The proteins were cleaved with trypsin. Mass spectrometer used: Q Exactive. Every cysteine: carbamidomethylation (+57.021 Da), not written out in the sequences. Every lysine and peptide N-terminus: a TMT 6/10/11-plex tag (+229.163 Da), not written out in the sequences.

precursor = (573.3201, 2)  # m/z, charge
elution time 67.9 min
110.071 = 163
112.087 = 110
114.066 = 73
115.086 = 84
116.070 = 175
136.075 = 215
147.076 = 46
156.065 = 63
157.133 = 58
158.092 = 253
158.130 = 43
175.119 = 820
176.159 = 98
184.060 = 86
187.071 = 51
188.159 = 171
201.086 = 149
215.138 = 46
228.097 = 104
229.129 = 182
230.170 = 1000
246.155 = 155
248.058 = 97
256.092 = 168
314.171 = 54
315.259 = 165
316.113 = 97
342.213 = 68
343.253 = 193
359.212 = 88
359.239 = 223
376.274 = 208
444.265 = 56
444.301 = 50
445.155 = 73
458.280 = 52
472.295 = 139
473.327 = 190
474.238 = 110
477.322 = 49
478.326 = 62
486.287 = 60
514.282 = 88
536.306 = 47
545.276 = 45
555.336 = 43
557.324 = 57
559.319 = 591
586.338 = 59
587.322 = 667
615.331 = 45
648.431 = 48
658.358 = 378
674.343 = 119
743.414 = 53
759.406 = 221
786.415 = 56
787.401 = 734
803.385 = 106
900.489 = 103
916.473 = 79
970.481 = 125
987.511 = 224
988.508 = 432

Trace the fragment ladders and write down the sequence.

With m/z 573.3201 and charge 2+, the precursor has a neutral mass of 1144.626 Da.

From a start of water plus a proton (19.018), the y ions read from the C-terminal end:
y1 175.119: +156.101 = R
y2 246.155: +71.036 = A
y3 359.239: +113.084 = L/I
y5 559.319: +200.080 = a gap, perhaps A + E
y6 674.343: +115.024 = D
y7 803.385: +129.042 = a gap consistent with E
Step from the final y ion to the whole peptide (MH+): 342.25 = L/I with the terminal +229.16

Beginning at a proton (1.007), read the b ions from the N-terminus:
b1 343.253: +342.246 = L/I with the terminal +229.16
b2 472.295: +129.042 = a gap consistent with E
b3 587.322: +115.027 = D
b4 658.358: +71.036 = A
b5 787.401: +129.043 = E
b6 900.489: +113.088 = L/I
MH+ less water exceeds the last b ion by 227.13, corresponding to a gap, perhaps A + R, or L/I + N, or Q + V

Result: L[129.042 Da]DAELAR, incomplete where a mass is shown. L stands for leucine or isoleucine, which have the same mass.

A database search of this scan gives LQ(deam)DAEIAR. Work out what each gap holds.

129.042 = Q(deam) (calculated 129.043)
Whole peptide: calculated 1144.629 Da, measured 1144.626.

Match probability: 99%
Peak assignments:
112.087  immonium R-NH3
158.092  y1-NH3+
175.119  y1+
187.071  internal-DA
201.086  internal-AE
229.129  y2-NH3+
230.170  cleaved tag
246.155  y2+
314.171  internal-AEI
315.259  a1+
316.113  internal-Q(deam)DA
342.213  y3-NH3+
343.253  b1+
359.239  y3+
444.301  a2+
445.155  internal-Q(deam)DAE
472.295  b2+
559.319  y5+
587.322  b3+
658.358  b4+
674.343  y6+
759.406  a5+
787.401  b5+
803.385  y7+
900.489  b6+